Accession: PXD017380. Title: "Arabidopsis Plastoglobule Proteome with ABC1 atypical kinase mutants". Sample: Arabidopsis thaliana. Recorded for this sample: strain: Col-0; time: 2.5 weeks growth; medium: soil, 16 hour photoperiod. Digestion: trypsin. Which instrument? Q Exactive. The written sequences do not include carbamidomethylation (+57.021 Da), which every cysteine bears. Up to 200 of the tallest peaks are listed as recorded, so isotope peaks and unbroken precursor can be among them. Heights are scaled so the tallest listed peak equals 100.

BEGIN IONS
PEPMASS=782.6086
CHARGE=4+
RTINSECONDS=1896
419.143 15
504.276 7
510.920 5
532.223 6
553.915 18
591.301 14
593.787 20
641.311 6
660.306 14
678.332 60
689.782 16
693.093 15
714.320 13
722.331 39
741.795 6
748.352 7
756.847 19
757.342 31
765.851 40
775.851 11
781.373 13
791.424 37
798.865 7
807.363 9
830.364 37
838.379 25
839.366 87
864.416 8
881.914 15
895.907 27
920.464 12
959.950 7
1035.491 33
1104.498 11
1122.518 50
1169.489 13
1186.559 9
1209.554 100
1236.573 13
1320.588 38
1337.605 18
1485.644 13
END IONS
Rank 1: KQEM[Oxidation]HSLTSQQESM[Oxidation]IQSSDEISSDEIK - 99%
Mods: oxidation on M4 and oxidation on M14 | Mass error: +2.7 ppm | Bond coverage: 14 of 26 | Order not fixed by the main ion series: K1-S6, L7-Q10, Q11-E12, D24-K27
Fragment matches:
int(SSDE)	419.143
y(4)	504.276
y(5)	591.301
b(10)++	593.787
y(12)-H2O++	660.306
y(6)	678.332
b(12)++	722.331
b(13)-H2O++	756.847
b(6)	757.342
b(13)++	765.851
y(7)	791.424
b(14)-H2O++	830.364
b(14)++	839.366
b(15)++	895.907
y(8)	920.464
b(16)++	959.950
y(9)	1035.491
b(19)++	1104.498
y(10)	1122.518
b(10)	1186.559
y(11)	1209.554
y(12)-NH3	1320.588
y(12)	1337.605